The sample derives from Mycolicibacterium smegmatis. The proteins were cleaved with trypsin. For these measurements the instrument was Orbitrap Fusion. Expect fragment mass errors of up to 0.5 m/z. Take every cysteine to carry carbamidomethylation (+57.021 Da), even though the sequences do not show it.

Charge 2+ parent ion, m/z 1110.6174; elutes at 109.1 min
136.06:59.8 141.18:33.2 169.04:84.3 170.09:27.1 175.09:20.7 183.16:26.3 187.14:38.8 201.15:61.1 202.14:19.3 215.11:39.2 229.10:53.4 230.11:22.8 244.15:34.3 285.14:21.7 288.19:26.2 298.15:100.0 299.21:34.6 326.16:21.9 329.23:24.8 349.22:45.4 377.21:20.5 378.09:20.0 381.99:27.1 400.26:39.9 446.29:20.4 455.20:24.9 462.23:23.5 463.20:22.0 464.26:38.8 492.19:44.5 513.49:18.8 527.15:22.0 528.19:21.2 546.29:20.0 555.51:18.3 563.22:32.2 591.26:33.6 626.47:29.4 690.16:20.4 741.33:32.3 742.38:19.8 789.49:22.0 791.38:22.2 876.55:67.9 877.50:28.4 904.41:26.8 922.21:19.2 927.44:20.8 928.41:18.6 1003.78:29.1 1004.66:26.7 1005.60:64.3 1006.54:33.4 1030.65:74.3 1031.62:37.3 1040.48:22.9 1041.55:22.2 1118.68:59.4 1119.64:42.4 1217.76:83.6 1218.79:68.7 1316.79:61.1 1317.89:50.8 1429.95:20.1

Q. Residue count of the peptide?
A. It contains 20 residues.

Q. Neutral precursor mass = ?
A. The neutral mass is 2219.220 Da, from (m/z − 1.00728) × 2.

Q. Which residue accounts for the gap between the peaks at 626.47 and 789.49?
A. Delta = 163.02; match: tyrosine (Y) (residue mass 163.06).

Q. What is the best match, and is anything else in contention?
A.
* DVYGGVAELVVLESYLLRPK	firm

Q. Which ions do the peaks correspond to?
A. 244.15 = y(2); 400.26 = y(3); 513.49 = y(4); 626.47 = y(5); 789.49 = y(6); 876.55 = y(7); 1005.60 = y(8); 1118.68 = y(9); 1217.76 = y(10); 1316.79 = y(11); 1429.95 = y(12); 922.21 = y(17)++; 1003.78 = y(18)++; 215.11 = b(2); 492.19 = b(5); 591.26 = b(6); 791.38 = b(8); 904.41 = b(9); 187.14 = a(2); 464.26 = a(5); 136.06 = immonium Y; 877.50 = y(7) isotope; 1006.54 = y(8) isotope; 1119.64 = y(9) isotope; 1218.79 = y(10) isotope; 1317.89 = y(11) isotope

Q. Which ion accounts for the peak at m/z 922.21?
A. That's y(17)++ at m/z 922.21, in other words the last 17 residues (GGVAELVVLESYLLRPK), charge 2+.

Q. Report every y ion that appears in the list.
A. y2, y3, y4, y5, y6, y7, y8, y9, y10, y11, y12, y17 and y18.

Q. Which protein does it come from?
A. Alpha/beta hydrolase fold protein (MSMEI_2029, I7FAC0), residues 30 to 49.